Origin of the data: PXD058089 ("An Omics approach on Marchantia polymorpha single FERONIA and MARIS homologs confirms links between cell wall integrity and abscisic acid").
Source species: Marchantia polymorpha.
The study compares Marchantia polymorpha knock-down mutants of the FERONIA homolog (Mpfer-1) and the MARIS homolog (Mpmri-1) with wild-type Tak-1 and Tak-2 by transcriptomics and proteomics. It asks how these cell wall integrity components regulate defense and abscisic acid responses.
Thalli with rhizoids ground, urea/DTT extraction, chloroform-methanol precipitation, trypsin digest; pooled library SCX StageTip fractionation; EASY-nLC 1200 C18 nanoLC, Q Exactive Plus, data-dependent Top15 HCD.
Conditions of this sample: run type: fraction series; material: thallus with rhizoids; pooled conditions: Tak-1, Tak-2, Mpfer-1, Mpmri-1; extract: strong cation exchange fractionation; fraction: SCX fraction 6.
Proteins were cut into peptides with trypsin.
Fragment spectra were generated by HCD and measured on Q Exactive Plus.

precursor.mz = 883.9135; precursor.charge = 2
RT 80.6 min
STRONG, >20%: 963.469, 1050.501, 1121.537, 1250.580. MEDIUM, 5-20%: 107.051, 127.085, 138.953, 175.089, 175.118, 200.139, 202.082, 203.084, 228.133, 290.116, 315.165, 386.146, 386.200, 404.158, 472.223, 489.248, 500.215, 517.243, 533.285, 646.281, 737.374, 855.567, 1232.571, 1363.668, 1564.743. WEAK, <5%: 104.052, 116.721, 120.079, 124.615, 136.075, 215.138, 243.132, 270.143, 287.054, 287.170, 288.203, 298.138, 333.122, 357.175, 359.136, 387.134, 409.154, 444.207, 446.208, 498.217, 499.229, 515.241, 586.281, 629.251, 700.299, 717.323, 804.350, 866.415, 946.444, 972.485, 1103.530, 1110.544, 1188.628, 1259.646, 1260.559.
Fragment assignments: 175.12 is y(1) +R; 288.20 is y(2) +L; 533.29 is y(4) +NM; 737.37 is y(6) +GF; 866.42 is y(7) +E; 963.47 is y(8) +P; 1050.50 is y(9) +S; 1121.54 is y(10) +A; 1250.58 is y(11) +E; 1363.67 is y(12) +I; 1564.74 is y(14) +SN; 203.08 is b(2) +AM; 290.12 is b(3) +S; 404.16 is b(4) +N; 517.24 is b(5) +I; 646.28 is b(6) +E; 717.32 is b(7) +A; 804.35 is b(8) +S; 946.44 is y(8)-NH3; 1103.53 is y(10)-H2O; 1232.57 is y(11)-H2O; 386.15 is b(4)-H2O; 387.13 is b(4)-NH3; 499.23 is b(5)-H2O; 500.22 is b(5)-NH3; 700.30 is b(7)-NH3; 175.09 is a(2); 489.25 is a(5); 200.14 is int NI-CO; 202.08 is int SN; 215.14 is int IE-CO; 228.13 is int NI; 243.13 is int IE; 315.17 is int SNI; 333.12 is int MSN; 357.18 is int NIE; 444.21 is int SNIE; 446.21 is int MSNI; 104.05 is imm(M); 120.08 is imm(F)
Plausible peptides:
- AMSNIEASPEGFNMLR, probability 99%
PTMs: none | Formula: C74H119N21O25S2 | Calculated mass: 1765.8127 Da | Precursor mass error: -0.2 ppm | Share of listed intensity explained: 84% | Backbone bonds with an ion: 12 of 15 | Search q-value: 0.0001